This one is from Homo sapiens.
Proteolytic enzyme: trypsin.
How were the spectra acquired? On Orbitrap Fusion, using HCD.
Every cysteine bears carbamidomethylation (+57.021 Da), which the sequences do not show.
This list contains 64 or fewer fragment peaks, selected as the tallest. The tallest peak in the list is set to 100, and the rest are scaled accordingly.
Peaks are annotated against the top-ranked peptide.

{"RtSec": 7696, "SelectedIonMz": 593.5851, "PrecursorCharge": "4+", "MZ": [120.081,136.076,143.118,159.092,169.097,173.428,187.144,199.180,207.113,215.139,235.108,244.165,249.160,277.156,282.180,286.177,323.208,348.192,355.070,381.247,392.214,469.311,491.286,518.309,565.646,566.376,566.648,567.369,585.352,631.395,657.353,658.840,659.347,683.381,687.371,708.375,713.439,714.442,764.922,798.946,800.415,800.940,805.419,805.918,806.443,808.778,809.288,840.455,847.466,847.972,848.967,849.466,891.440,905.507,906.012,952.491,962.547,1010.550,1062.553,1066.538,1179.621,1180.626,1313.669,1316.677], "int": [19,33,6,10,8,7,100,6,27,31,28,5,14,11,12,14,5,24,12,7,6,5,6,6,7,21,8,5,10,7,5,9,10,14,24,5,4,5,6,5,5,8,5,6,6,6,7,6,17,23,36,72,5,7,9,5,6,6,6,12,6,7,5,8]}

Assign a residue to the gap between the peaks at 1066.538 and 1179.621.
For a gap of 113.083, the match is leucine or isoleucine (L/I), with residue mass 113.084.

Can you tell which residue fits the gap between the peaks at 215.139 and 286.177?
The gap amounts to 71.038; the matching residue is alanine (A) at residue mass 71.037.

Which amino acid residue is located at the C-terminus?
Residue: arginine (R).

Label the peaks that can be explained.
y(5) (687.371) | y(7) +HQ (952.491) | y(8) +N (1066.538) | y(9) +I (1179.621) | y(10) +H (1316.677) | y(10)^2 (658.840) | y(11)^2 +V (708.375) | y(12)^2 +I (764.922) | y(14)^2 +PA (848.967) | y(15)^2 +L (905.507) | b(2) +TL (215.139) | b(3) +A (286.177) | y(14)-NH3^2 (840.455) | a(2) (187.144) | internal LAY (348.192) | internal PAIVH (518.309) | internal PAIVHI (631.395) | imm(Y) (136.076) | y(10)^2 isotope (659.347) | y(14)^2 isotope (849.466) | y(15)^2 isotope (906.012) | y(9) isotope (1180.626)

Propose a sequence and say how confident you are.
TLAYLLPAIVHINHQPYLER(+10) (0.99)

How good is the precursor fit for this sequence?
Computed m/z 593.5845, giving +1.1 ppm error.

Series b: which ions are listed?
b2 and b3.